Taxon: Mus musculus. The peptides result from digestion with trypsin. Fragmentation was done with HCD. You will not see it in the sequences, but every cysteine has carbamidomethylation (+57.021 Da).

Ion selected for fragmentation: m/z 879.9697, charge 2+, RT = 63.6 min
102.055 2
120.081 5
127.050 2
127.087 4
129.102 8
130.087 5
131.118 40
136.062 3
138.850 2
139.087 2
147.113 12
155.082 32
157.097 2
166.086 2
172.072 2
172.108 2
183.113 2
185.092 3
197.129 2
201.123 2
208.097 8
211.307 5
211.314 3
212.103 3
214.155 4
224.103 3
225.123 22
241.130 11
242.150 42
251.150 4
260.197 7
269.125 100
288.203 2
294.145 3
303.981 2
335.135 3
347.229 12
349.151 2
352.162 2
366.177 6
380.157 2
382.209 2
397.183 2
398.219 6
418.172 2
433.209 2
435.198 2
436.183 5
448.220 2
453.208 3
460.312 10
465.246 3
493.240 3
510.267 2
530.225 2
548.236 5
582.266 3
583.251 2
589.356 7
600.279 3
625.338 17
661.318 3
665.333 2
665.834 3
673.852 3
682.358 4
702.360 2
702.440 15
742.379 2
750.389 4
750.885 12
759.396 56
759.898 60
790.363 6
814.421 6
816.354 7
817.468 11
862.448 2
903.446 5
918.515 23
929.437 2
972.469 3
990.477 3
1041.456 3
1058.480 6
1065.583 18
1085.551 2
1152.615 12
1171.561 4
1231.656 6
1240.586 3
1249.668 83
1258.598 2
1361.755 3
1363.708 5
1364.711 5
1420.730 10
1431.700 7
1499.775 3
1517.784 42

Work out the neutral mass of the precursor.
The neutral mass is 1757.925 Da, from (m/z − 1.00728) × 2.

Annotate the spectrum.
m/z 102.055: Imm-E
m/z 120.081: Imm-F
m/z 127.087: PG-CO internal
m/z 129.102: y1-H2O
m/z 130.087: y1-NH3
m/z 147.113: y1
m/z 155.082: PG internal
m/z 157.097: PS-CO internal
m/z 172.072: GN internal
m/z 183.113: LS-H2O internal
m/z 185.092: PS internal
m/z 201.123: LS internal
m/z 212.103: NP internal
m/z 214.155: a2
m/z 225.123: b2-NH3
m/z 242.150: b2
m/z 260.197: y2
m/z 269.125: PGN internal
m/z 347.229: y3
m/z 366.177: PGNP internal
m/z 397.183: QPGN internal
m/z 433.209: PSFT internal
m/z 453.208: PGNPS internal
m/z 460.312: y4
m/z 493.240: b5-NH3
m/z 510.267: b5
m/z 548.236: PSFTD internal
m/z 589.356: y5
m/z 600.279: PGNPSF internal
m/z 625.338: y11++
m/z 661.318: PSFTDL internal
m/z 673.852: y12-NH3++
m/z 682.358: y12++
m/z 702.360: y13-NH3++
m/z 702.440: y6
m/z 750.389: y14-H2O++
m/z 750.885: y14-NH3++
m/z 759.396: y14++
m/z 759.898: y14++ M+1
m/z 814.421: y15-H2O++
m/z 817.468: y7
m/z 918.515: y8
m/z 1065.583: y9
m/z 1152.615: y10
m/z 1231.656: y11-H2O
m/z 1249.668: y11
m/z 1363.708: y12
m/z 1364.711: y12 M+1
m/z 1420.730: y13
m/z 1499.775: y14-H2O
m/z 1517.784: y14

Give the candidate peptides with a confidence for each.
* IQPGNPSFTDLELSLK (prob. 99%)

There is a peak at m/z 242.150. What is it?
The identity of the m/z 242.150 peak is b2: the first 2 residues (IQ), charge 1+.

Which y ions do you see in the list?
y1, y2, y3, y4, y5, y6, y7, y8, y9, y10, y11, y12, y13 and y14.

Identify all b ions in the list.
b2 and b5.